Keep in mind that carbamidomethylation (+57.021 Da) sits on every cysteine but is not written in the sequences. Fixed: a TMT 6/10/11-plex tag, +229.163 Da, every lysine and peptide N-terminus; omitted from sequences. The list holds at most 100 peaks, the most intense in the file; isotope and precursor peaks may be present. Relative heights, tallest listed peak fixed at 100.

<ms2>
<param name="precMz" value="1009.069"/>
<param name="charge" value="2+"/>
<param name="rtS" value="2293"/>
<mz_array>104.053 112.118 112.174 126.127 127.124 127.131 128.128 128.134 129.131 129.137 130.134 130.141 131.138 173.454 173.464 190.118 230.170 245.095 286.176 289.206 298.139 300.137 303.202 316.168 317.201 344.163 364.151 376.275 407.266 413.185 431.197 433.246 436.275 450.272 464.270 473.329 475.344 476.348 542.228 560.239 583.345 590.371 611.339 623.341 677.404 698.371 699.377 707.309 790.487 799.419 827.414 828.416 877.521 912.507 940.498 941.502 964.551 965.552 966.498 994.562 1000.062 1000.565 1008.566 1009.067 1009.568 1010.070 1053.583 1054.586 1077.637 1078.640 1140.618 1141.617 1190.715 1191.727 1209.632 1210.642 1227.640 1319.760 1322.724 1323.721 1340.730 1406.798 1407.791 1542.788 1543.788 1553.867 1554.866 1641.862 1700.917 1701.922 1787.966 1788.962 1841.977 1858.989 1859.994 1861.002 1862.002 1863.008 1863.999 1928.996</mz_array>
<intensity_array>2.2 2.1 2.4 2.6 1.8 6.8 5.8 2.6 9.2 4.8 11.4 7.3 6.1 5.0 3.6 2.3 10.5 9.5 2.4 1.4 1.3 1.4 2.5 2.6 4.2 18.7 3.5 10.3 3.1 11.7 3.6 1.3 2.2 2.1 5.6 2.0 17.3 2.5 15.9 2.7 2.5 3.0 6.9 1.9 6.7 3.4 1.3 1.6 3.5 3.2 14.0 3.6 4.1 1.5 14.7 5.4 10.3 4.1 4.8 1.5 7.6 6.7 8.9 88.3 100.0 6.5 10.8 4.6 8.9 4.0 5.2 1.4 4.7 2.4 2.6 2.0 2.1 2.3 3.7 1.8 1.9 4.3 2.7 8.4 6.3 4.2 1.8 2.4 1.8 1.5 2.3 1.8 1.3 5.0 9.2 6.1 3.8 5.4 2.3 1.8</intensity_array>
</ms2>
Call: SFFSEIISSISDVK
Chance of being right: 99%
Mods: only the fixed ones | Theoretical neutral mass: 2016.1185 Da | Intensity explained: 76% | Bonds covered: 13 of 13 | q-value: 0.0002 | Residues whose order the peaks leave open: none
Labelled peaks: 126.127 [reporter]; 127.124 [reporter]; 127.131 [reporter]; 128.128 [reporter]; 128.134 [reporter]; 129.131 [reporter]; 129.137 [reporter]; 130.134 [reporter]; 130.141 [reporter]; 131.138 [reporter]; 230.170 [whole tag]; 289.206 [a1]; 317.201 [b1]; 364.151 [int(FSE)]; 376.275 [y1]; 436.275 [a2]; 464.270 [b2]; 475.344 [y2]; 476.348 [y2 13C]; 583.345 [a3]; 590.371 [y3]; 611.339 [b3]; 677.404 [y4]; 698.371 [b4]; 699.377 [b4 13C]; 790.487 [y5]; 799.419 [a5]; 827.414 [b5]; 828.416 [b5 13C]; 877.521 [y6]; 912.507 [a6]; 940.498 [b6]; 941.502 [b6 13C]; 964.551 [y7]; 965.552 [y7 13C]; 1000.062 [precursor-18^2]; 1000.565 [precursor-18^2 13C]; 1009.067 [precursor^2]; 1009.568 [precursor^2 13C]; 1010.070 [precursor^2 13C2]; 1053.583 [b7]; 1054.586 [b7 13C]; 1077.637 [y8]; 1078.640 [y8 13C]; 1140.618 [b8]; 1141.617 [b8 13C]; 1190.715 [y9]; 1191.727 [y9 13C]; 1209.632 [b9-18]; 1210.642 [b9-18 13C]; 1227.640 [b9]; 1319.760 [y10]; 1322.724 [b10-18]; 1323.721 [b10-18 13C]; 1340.730 [b10]; 1406.798 [y11]; 1407.791 [y11 13C]; 1542.788 [b12]; 1543.788 [b12 13C]; 1553.867 [y12]; 1554.866 [y12 13C]; 1641.862 [b13]; 1700.917 [y13]; 1701.922 [y13 13C]

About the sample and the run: The material is from Homo sapiens. Sample conditions: material: sperm from semen; clinical group: normal. The enzyme used for digestion was trypsin. Instrument = Orbitrap Fusion; fragmentation = HCD.